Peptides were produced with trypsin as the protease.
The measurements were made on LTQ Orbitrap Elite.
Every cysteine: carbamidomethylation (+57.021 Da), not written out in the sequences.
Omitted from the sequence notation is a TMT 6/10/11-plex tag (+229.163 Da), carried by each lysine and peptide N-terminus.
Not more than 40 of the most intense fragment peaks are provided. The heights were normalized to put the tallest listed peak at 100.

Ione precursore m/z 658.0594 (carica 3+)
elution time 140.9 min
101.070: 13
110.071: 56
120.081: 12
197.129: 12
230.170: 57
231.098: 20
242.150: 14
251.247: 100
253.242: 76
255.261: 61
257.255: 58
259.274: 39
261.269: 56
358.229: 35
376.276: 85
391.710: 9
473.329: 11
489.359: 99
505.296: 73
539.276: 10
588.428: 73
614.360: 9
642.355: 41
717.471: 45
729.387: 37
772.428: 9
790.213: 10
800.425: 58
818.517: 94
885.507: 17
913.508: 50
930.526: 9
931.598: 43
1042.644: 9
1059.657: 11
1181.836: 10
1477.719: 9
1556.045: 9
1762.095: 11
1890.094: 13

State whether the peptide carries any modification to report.
None.

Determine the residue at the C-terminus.
K = lysine.

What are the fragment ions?
376.276 (y1 +K); 489.359 (y2 +L); 588.428 (y3 +V); 717.471 (y4 +E); 818.517 (y5 +T); 931.598 (y6 +L); 1059.657 (y7 +Q); 358.229 (b1 +Q); 505.296 (b2 +F); 642.355 (b3 +H); 729.387 (b4 +S); 800.425 (b5 +A); 913.508 (b6 +L); 391.710 (b5-H2O++); 614.360 (a3); 772.428 (a5); 231.098 (int TE); 242.150 (int LQ); 101.070 (imm Q); 110.071 (imm H); 120.081 (imm F); 230.170 (intact tag)

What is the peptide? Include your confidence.
QFHSALQLTEVLK (firm, 99%)

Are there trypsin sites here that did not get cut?
Zero missed sites.

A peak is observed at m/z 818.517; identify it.
What appears at m/z 818.517 is y5, namely the last 5 residues (TEVLK), charge 1+.

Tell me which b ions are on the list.
b1, b2, b3, b4, b5 and b6.

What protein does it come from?
Trichohyalin-plectin-homology domain-containing protein (MGAL_10B032297, A0A8B6CA14), residues 145 to 157.